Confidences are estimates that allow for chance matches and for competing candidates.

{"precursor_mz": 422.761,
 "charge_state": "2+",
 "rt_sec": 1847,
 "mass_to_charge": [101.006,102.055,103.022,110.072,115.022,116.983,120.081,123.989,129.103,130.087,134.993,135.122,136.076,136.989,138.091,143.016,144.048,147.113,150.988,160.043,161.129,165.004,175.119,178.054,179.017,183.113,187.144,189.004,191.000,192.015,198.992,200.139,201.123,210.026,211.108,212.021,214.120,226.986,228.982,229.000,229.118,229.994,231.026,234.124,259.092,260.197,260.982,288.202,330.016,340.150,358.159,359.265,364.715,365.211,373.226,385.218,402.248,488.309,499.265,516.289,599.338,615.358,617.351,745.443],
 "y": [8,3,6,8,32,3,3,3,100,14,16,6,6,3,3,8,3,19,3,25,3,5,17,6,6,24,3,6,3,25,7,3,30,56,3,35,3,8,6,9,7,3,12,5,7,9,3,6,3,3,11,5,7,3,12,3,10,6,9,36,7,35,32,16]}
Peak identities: 147.11 [y1 +K], 260.20 [y2 +L], 359.27 [y3 +V], 488.31 [y4 +E], 617.35 [y5 +E], 745.44 [y6 +K], 373.23 [y6++], 129.10 [y1-H2O], 130.09 [y1-NH3], 599.34 [y5-H2O], 364.72 [y6-NH3++], 102.06 [immonium E]
Sequences that fit: {"VKEEVLK": 0.99}
Calculated monoisotopic mass: 843.5066 Da
Explained intensity: 29%
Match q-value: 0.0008
Source protein: SWI/SNF-related matrix-associated actin-dependent regulator of chromatin subfamily A containing DEAD/H box 1 (Smarcad1, Q04692)
Taxon: Mus musculus
Order not fixed by the main ion series: none

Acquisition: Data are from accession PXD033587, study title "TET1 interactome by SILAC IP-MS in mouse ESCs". Taxonomy: Mus musculus. Sample details: material: embryonic stem cells; silac mix: Tet1 FLAG IP (light) vs empty vector IP (heavy). enzyme=trypsin. Note that the data were acquired on LTQ Orbitrap Velos with HCD fragmentation.